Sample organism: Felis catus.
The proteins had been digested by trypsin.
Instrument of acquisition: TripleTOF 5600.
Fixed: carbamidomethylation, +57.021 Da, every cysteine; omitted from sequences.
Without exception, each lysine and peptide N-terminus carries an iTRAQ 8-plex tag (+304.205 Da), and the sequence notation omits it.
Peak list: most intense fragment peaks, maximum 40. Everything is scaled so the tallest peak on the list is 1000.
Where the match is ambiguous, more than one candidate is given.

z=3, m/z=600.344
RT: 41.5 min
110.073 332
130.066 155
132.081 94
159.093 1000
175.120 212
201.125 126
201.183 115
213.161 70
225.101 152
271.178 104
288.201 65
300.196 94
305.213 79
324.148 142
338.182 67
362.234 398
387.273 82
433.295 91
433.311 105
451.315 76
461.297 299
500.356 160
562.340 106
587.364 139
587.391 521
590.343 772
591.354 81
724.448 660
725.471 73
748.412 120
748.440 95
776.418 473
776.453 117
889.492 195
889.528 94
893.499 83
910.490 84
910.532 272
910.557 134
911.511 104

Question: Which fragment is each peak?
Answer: 175.120 is y1+; 288.201 is y2+; 387.273 is y3+; 500.356 is y4+; 587.391 is y5+; 724.448 is y6+; 910.532 is y7+; 362.234 is b1+; 461.297 is b2+; 590.343 is b3+; 776.418 is b4+; 889.492 is b5+; 271.178 is y2-NH3+; 893.499 is y7-NH3+; 433.311 is a2+; 562.340 is a3+; 201.125 is int(SI); 213.161 is int(IV); 324.148 is int(WH); 338.182 is int(HSI); 110.073 is immonium H; 159.093 is immonium W; 305.213 is cleaved tag

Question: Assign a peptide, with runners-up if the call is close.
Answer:
1) GVEWLWHSIVIR - 99%

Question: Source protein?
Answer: Plakophilin 2 (PKP2, A0ABI7ZDT9), residues 630 to 641.

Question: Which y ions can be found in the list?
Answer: y1, y2, y3, y4, y5, y6 and y7.

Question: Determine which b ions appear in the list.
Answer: b1, b2, b3, b4 and b5.